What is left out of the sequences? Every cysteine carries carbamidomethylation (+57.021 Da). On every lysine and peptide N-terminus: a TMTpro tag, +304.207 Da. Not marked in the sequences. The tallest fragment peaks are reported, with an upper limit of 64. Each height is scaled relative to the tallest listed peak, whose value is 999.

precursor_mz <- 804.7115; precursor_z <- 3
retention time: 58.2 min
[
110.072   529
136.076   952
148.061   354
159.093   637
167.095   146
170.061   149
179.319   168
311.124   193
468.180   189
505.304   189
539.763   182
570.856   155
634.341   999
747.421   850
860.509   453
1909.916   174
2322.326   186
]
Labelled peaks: Imm-H at 110.072; Imm-Y at 136.076; y1 at 148.061; Imm-W at 159.093; y2 at 311.124; b2 at 505.304; b3 at 634.341; b4 at 747.421; b5 at 860.509
Assignment: EAELLCWEDSAGHWLYE [90%]
Mods: only the fixed ones
Theoretical neutral mass: 2411.1065 Da
Error: +2.6 ppm
Backbone bonds with an ion: 6 of 16
Stretches of unproven order: E1-A2, C6-L15

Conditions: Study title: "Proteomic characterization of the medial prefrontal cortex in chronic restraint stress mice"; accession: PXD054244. Species of origin: Mus musculus. Sample conditions: material: medial prefrontal cortex. For digestion, trypsin was used. The mass spectrometer was Orbitrap Fusion Lumos.